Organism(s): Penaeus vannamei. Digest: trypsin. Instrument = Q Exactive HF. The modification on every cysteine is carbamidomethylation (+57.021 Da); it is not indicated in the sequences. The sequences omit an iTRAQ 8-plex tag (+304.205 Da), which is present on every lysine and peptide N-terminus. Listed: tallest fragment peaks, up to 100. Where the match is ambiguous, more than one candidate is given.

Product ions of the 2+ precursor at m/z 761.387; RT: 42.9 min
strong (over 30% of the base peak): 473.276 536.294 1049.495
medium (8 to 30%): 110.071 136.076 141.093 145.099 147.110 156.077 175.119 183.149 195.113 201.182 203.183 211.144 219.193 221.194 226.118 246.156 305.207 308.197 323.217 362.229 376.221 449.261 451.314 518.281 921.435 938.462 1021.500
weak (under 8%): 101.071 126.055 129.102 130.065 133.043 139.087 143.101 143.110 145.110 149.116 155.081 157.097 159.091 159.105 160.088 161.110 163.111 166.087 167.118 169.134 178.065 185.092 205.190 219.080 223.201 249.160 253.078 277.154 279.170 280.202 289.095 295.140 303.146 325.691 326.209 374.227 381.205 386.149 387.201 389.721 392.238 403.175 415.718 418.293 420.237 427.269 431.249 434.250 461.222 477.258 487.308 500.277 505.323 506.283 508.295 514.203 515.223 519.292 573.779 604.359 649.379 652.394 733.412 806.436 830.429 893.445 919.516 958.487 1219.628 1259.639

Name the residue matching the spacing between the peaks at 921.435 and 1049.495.
A difference of 128.060 is observed; it matches glutamine (Q), residue mass 128.059.

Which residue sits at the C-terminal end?
That is phenylalanine (F).

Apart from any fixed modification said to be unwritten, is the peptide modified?
No, there is none to report.

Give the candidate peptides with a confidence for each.
GSSPQCQPPLF - 0.99

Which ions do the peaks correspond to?
166.087: y1+
279.170: y2+
376.221: y3+
473.276: y4+
362.229: b1+
449.261: b2+
536.294: b3+
921.435: b6+
1049.495: b7+
431.249: b2-H2O+
518.281: b3-H2O+
508.295: a3+
893.445: a6+
1021.500: a7+
308.197: int. PPL
386.149: int. PQC
514.203: int. PQCQ
101.071: imm. Q
133.043: imm. C(cam)